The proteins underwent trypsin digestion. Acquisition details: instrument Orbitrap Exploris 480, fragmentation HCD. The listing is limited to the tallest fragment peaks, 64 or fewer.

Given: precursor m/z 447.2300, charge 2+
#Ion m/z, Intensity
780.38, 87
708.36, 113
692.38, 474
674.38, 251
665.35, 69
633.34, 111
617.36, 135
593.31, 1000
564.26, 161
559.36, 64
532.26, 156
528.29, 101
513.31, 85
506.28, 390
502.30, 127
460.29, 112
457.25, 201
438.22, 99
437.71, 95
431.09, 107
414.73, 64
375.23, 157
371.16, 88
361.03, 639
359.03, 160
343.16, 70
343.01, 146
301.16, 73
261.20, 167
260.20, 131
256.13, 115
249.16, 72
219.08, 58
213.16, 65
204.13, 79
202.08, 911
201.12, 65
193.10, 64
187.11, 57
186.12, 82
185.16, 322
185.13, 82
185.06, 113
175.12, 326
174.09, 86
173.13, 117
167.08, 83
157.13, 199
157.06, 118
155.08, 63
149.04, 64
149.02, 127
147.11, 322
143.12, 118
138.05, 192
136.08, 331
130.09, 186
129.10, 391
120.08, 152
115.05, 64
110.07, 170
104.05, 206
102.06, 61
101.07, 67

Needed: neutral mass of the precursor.
Using (m/z − 1.00728) × 2, the mass is 892.445 Da.

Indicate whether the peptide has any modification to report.
Nope.

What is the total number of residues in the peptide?
The peptide has 8 residues.

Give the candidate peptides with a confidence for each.
SNVSMSLR
Confidence in the match: 0.99

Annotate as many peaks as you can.
immonium M: 104.05
a2: 174.09
y1: 175.12
b2-NH3: 185.06
b2: 202.08
b4-NH3: 371.16
y3: 375.23
y4: 506.28
y5: 593.31
y6: 692.38